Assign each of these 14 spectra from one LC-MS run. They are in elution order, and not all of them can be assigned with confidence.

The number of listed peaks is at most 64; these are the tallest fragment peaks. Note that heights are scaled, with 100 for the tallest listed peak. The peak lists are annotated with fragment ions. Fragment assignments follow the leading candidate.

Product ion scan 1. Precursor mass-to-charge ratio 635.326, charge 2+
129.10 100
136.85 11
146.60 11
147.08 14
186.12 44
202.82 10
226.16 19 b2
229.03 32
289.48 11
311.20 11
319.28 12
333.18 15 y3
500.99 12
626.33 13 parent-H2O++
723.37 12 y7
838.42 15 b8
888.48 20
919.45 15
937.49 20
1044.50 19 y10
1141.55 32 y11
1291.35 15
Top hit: KPSYAFGSVGKE
Posterior probability: 90%
Alternatives: none
Measured neutral mass: 1268.637 Da | Residues the ladder does not order: S3-A5, F6-S8, G10-E12

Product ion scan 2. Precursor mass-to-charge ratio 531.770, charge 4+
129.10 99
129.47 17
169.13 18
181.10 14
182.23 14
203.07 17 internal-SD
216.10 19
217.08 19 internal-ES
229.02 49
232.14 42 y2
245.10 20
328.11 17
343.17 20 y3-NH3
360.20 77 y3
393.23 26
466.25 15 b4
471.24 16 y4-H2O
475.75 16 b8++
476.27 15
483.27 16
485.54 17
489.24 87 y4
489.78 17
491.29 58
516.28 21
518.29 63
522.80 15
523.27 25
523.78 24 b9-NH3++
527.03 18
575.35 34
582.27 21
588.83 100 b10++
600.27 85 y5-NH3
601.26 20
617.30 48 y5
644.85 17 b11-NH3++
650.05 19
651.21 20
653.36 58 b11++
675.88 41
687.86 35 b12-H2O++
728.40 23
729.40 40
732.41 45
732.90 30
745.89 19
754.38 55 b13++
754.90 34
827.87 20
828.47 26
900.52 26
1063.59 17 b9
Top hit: KAHEWARAIIESDQEQGR
Posterior probability: 99%
Alternatives: none
Measured neutral mass: 2123.051 Da | Residues the ladder does not order: K1-E4, W5-A8, S12-D13, G17-R18

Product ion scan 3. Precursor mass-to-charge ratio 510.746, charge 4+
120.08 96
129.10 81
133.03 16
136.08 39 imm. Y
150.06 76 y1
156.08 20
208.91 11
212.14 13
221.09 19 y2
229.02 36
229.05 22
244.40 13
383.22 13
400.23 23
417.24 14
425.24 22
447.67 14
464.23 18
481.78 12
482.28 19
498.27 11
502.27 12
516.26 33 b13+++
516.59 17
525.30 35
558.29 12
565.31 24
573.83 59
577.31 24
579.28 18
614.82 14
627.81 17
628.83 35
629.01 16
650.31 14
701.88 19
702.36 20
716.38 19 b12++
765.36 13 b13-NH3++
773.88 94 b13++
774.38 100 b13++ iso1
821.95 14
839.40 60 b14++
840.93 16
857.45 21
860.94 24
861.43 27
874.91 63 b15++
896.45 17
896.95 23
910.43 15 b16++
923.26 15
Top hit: KARLAEQAERYDDMAAAM
Posterior probability: 90%
Alternatives: none
Measured neutral mass: 2038.955 Da | Residues the ladder does not order: K1-D12

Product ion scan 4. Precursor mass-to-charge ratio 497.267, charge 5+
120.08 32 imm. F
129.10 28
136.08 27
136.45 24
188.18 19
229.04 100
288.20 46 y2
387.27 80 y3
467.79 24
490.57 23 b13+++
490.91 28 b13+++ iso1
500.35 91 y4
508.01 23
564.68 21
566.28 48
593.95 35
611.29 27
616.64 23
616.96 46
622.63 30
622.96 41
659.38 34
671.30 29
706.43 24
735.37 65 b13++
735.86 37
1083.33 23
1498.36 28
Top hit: KGSPESRLSFQHDPETSVLVLR
Posterior probability: 60%
Alternatives: none
Measured neutral mass: 2481.299 Da

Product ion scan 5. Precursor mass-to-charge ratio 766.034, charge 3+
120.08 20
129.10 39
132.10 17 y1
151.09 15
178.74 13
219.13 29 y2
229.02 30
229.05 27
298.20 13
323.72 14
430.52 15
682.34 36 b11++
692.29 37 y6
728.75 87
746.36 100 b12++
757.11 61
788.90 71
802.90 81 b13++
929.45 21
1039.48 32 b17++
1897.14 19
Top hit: KDRRYADLTEDQLPSC(+57.02)ESL
Posterior probability: 90%
Alternatives: none
Measured neutral mass: 2295.080 Da | Residues the ladder does not order: K1-D11, P14-E17

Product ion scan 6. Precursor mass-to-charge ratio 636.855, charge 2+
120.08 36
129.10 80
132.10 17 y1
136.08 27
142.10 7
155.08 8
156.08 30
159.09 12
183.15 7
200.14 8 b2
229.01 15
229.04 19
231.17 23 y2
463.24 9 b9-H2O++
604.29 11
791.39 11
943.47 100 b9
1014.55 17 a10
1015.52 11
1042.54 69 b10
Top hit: KAVLEEGTDVVI
Posterior probability: 90%
Alternatives: none
Measured neutral mass: 1271.695 Da | Residues the ladder does not order: K1-A2, V3-D9

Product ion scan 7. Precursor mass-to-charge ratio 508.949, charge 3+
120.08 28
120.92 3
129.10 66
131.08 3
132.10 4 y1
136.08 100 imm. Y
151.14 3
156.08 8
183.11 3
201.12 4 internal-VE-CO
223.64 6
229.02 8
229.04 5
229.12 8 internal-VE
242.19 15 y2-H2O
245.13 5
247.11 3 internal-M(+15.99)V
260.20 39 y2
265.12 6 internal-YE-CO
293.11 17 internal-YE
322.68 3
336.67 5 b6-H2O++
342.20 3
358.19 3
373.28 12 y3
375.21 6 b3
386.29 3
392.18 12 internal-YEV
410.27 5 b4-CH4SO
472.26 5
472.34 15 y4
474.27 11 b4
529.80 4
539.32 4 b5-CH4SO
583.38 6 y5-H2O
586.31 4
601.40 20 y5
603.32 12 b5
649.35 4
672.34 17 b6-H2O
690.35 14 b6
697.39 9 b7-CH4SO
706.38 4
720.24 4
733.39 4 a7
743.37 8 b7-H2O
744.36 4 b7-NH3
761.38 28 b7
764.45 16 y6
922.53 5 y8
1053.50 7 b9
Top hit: KM(+15.99)VVESAYEVIKL
Posterior probability: 99%
Alternatives: none
Measured neutral mass: 1523.825 Da | Residues the ladder does not order: K1-V3

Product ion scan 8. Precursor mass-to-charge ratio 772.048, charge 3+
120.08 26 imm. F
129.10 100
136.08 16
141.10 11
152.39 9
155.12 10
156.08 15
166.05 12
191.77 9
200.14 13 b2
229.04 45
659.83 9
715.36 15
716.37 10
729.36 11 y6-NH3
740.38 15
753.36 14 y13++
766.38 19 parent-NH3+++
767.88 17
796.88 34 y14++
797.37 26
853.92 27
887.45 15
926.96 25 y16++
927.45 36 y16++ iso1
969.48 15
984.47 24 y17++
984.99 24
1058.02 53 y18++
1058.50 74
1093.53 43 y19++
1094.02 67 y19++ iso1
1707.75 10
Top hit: KAFDFLSEETEASLASRREQ
Posterior probability: 90%
Alternatives: none
Measured neutral mass: 2313.122 Da | Residues the ladder does not order: F5-L6, E8-Q20

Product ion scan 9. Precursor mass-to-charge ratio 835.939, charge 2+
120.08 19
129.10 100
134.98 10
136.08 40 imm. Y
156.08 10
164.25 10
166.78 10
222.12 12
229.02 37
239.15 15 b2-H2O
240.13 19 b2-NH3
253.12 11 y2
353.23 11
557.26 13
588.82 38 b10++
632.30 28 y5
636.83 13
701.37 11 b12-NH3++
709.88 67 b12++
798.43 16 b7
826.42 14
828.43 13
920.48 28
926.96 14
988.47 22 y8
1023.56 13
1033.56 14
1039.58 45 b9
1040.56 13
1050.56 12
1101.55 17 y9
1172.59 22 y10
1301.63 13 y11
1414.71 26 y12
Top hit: KQLEAIDQLHLEYA
Posterior probability: 99%
Alternatives: none
Measured neutral mass: 1669.863 Da | Residues the ladder does not order: K1-Q2, Q8-L9, L11-E12, Y13-A14

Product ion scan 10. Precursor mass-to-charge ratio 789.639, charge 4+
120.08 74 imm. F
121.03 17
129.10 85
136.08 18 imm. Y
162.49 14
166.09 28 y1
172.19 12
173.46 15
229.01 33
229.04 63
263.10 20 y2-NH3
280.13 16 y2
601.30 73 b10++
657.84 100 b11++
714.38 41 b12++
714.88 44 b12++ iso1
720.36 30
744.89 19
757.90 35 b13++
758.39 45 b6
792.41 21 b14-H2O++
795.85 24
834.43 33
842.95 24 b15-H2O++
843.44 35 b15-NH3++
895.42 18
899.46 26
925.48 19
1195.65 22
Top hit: KLC(+57.02)ARENSIEILSSTIKPYNAEDNENF
Posterior probability: 90%
Alternatives: none
Measured neutral mass: 3154.527 Da | Residues the ladder does not order: K1-E6, N7-E10, S14-E25

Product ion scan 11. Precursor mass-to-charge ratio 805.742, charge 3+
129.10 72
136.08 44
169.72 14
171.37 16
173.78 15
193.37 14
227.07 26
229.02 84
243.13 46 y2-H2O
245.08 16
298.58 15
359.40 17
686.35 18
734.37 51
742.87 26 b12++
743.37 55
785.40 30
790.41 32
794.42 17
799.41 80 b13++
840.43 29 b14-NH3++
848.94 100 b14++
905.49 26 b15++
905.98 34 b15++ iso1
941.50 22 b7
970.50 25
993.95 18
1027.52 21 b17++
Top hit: KWRVENQENVSNLVIEDTEL
Posterior probability: 90%
Alternatives: none
Measured neutral mass: 2414.204 Da | Residues the ladder does not order: K1-Q7, E8-N12, E16-D17, T18-L20

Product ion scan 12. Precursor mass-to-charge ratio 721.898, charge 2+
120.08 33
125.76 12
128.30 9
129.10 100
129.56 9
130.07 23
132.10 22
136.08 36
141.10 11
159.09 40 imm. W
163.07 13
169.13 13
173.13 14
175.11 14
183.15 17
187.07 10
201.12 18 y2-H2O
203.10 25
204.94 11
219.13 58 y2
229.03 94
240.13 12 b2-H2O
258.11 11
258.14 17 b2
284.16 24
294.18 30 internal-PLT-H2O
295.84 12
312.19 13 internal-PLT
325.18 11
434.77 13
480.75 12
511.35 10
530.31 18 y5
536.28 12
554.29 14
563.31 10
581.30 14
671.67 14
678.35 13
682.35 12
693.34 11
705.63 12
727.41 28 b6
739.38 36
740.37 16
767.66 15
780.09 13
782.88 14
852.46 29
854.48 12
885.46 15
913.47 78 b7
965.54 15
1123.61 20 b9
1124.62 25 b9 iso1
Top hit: KEVLQEWPLTTV
Posterior probability: 90%
Alternatives: none
Measured neutral mass: 1441.781 Da | Residues the ladder does not order: K1-E2, V3-E6, P8-L9, T11-V12

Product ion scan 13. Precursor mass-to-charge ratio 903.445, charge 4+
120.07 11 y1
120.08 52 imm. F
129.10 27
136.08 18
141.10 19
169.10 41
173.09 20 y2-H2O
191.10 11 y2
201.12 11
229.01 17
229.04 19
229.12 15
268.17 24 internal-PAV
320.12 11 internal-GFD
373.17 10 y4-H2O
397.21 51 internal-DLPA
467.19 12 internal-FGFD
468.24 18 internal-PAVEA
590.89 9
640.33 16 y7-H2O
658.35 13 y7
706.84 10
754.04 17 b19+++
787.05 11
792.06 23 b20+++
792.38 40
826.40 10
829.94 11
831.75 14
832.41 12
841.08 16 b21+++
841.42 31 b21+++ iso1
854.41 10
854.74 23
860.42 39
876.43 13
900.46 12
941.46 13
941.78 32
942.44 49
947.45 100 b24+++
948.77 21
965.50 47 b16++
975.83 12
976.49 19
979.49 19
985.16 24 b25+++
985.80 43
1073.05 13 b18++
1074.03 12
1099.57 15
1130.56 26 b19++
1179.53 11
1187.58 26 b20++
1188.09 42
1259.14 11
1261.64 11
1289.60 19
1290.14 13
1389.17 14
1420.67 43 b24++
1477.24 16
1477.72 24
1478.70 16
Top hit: KAAM(+15.99)RETWLSENQRLVSQDNFGFDLPAVEAAT
Posterior probability: 90%
Alternatives: none
Measured neutral mass: 3609.751 Da | Residues the ladder does not order: K1-V16, S17-Q18, G22-D24, P26-A30

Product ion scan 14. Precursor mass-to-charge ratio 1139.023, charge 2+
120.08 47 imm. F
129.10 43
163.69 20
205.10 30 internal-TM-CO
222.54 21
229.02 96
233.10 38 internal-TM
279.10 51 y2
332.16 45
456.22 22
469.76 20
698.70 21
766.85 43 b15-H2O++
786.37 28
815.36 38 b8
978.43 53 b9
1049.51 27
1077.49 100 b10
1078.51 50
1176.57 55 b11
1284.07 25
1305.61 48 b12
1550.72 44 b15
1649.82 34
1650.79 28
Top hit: KWGDAGAEYVVESTGVFTTME
Posterior probability: 90%
Alternatives: none
Measured neutral mass: 2276.031 Da | Residues the ladder does not order: K1-E8, S13-G15, V16-T19, M20-E21

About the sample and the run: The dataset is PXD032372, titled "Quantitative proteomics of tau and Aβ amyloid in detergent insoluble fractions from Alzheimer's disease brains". Source organism: Homo sapiens. Sample details: material: frontal cortex; clinical group: Alzheimer's disease. Cleaved with Lys-N. Instrument = Orbitrap Eclipse; fragmentation = HCD.